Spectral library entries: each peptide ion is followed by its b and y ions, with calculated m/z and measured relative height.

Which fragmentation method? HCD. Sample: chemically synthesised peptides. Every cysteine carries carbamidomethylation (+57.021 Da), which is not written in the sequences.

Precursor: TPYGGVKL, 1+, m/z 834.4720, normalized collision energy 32
575.282 : 1.00 (b6) / 476.214 : 0.71 (b5) / 473.308 : 0.62 (y5) / 260.197 : 0.56 (y2) / 733.424 : 0.54 (y7)
703.377 : 0.42 (b7) / 636.372 : 0.29 (y6) / 199.108 : 0.23 (b2) / 419.193 : 0.19 (b4) / 362.171 : 0.18 (b3)
416.287 : 0.18 (y4) / 359.265 : 0.09 (y3)

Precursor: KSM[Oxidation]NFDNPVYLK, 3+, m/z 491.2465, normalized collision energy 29
619.381 : 1.00 (y5) / 310.194 : 0.68 (y5++) / 423.260 : 0.52 (y3) / 477.213 : 0.44 (b4) / 739.308 : 0.44 (b6)
522.329 : 0.35 (y4) / 853.351 : 0.28 (b7) / 147.113 : 0.26 (y1) / 733.424 : 0.22 (y6) / 624.281 : 0.20 (b5)
260.197 : 0.19 (y2) / 848.451 : 0.10 (y7) / 363.170 : 0.10 (b3) / 312.644 : 0.04 (b5++) / 370.158 : 0.04 (b6++)
427.179 : 0.03 (b7++) / 216.134 : 0.03 (b2) / 367.216 : 0.03 (y6++) / 239.110 : 0.02 (b4++) / 475.705 : 0.02 (b8++)
1049.472 : 0.01 (b9) / 212.134 : 0.01 (y3++)

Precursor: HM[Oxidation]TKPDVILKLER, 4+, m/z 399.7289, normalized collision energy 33
417.246 : 1.00 (y3) / 175.119 : 0.45 (y1) / 545.341 : 0.45 (y4) / 304.162 : 0.36 (y2) / 541.832 : 0.32 (y9++)
658.425 : 0.27 (y5) / 413.200 : 0.25 (b7++) / 361.557 : 0.21 (y9+++) / 285.102 : 0.16 (b2) / 493.306 : 0.15 (y8++)
435.792 : 0.14 (y7++) / 469.742 : 0.13 (b8++) / 363.666 : 0.13 (b6++) / 771.509 : 0.10 (y6) / 273.174 : 0.08 (y4++)
209.126 : 0.08 (y3++) / 514.244 : 0.07 (b4) / 386.258 : 0.07 (y6++) / 329.716 : 0.07 (y5++) / 386.149 : 0.06 (b3)
404.255 : 0.05 (y10+++) / 486.950 : 0.05 (y12+++) / 870.577 : 0.04 (y7) / 825.392 : 0.03 (b7) / 726.324 : 0.03 (b6)
526.284 : 0.03 (b9++) / 985.604 : 0.03 (y8) / 431.585 : 0.03 (b11+++) / 306.152 : 0.01 (b5++)

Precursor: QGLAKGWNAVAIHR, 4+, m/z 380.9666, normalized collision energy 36
496.299 : 1.00 (y4) / 175.119 : 0.62 (y1) / 312.178 : 0.41 (y2) / 425.262 : 0.33 (y3) / 595.367 : 0.22 (y5)
156.593 : 0.07 (y2++) / 186.087 : 0.07 (b2) / 666.405 : 0.07 (y6) / 248.653 : 0.06 (y4++) / 780.448 : 0.05 (y7)
213.135 : 0.03 (y3++) / 408.232 : 0.03 (y11+++) / 555.325 : 0.02 (b6) / 605.341 : 0.02 (b12++) / 498.303 : 0.02 (b5)